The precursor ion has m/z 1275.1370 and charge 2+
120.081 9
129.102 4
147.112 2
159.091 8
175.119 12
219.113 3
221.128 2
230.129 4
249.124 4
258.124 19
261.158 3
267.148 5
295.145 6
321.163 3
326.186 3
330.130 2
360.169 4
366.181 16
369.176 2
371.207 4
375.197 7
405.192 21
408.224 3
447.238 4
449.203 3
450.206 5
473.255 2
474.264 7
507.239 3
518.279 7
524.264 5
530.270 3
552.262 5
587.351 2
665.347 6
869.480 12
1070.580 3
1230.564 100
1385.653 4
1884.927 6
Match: WAFFLPSTTLAEDNSPANLVNNK (99%)
Modifications: none
Molecular formula: C116H173N29O36
Calculated monoisotopic mass: 2548.2598 Da
Error: -0.1 ppm
Intensity explained: 44%
Backbone bonds with an ion: 12 of 22
Residues the ladder does not order: W1-A2, P6-L10, A11-D13, N14-S15, P16-N18
Assignments:
120.081 9 immonium F
129.102 4 y1-H2O
147.112 2 y1
159.091 8 immonium W
175.119 12 n/a
219.113 3 n/a
221.128 2 n/a
230.129 4 a2
249.124 4 n/a
258.124 19 b2
261.158 3 y2
267.148 5 n/a
295.145 6 n/a
321.163 3 n/a
326.186 3 n/a
330.130 2 n/a
360.169 4 n/a
366.181 16 internal-AFF
369.176 2 n/a
371.207 4 n/a
375.197 7 y3
405.192 21 b3
408.224 3 n/a
447.238 4 n/a
449.203 3 n/a
450.206 5 n/a
473.255 2 n/a
474.264 7 y4
507.239 3 n/a
518.279 7 n/a
524.264 5 a4
530.270 3 n/a
552.262 5 b4
587.351 2 y5
665.347 6 b5
869.480 12 y8
1070.580 3 y10
1230.564 100 n/a
1385.653 4 y13
1884.927 6 y18

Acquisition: The study's record names Spodoptera frugiperda and Trichoplusia ni. Sample details: strain: Sf21; material: cells; extract: tryptic peptides, high pH reversed-phase prefractionated; method: MaxQuant Andromeda peak list, HCD FTMS. The peptides result from digestion with trypsin. Charge deconvolution was applied to those fragments whose charge was readable.